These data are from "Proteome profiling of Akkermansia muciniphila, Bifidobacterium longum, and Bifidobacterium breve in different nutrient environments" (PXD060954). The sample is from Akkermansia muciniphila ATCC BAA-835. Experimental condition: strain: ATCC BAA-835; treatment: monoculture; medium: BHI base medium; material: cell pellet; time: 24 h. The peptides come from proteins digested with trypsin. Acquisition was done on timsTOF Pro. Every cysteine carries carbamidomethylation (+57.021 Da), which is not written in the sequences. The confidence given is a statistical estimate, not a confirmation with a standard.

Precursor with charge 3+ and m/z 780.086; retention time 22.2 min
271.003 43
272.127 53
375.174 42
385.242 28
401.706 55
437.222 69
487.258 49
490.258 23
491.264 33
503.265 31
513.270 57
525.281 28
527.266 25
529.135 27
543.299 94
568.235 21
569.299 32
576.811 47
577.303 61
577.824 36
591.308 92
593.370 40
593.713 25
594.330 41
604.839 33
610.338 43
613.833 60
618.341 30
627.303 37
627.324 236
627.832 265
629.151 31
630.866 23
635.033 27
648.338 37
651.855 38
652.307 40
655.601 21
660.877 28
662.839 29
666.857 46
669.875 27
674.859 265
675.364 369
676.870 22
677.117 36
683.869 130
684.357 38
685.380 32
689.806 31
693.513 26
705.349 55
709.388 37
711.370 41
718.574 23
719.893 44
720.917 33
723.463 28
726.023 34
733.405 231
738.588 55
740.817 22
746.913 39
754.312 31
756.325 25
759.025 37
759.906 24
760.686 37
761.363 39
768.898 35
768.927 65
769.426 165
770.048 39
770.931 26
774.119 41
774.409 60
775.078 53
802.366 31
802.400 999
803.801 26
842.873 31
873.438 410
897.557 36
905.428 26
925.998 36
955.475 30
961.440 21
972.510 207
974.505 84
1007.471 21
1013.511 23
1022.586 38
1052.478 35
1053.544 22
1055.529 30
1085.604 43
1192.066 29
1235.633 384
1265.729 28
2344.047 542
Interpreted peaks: 490.258 [y4] | 591.308 [y5] | 705.349 [y6] | 802.400 [y7] | 401.706 [y7(2+)] | 873.438 [y8] | 437.222 [y8(2+)] | 972.510 [y9] | 1085.604 [y10] | 543.299 [y10(2+)] | 1053.544 [b10] | 527.266 [b10(2+)] | 576.811 [b11(2+)] | 627.324 [b12(2+)] | 683.869 [b13(2+)] | 733.405 [b14(2+)] | 768.927 [b15(2+)] | 955.475 [y9-NH3] | 1235.633 [b12-H2O] | 674.859 [b13-H2O(2+)] | 759.906 [b15-H2O(2+)] | 774.409 [precursor-NH3(3+)] | 385.242 [internal-GLTL] | 675.364 [b13-H2O(2+) iso1]
Likeliest peptide: EAFSPHGLTLVTLVAPNTSVER (90%)
Modified residues: none
Chemical formula: C104H168N28O33
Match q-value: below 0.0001
Source protein: Tryptophan synthase alpha chain (trpA, B2ULH0)
Stretches of unproven order: E1-L10, S19-R22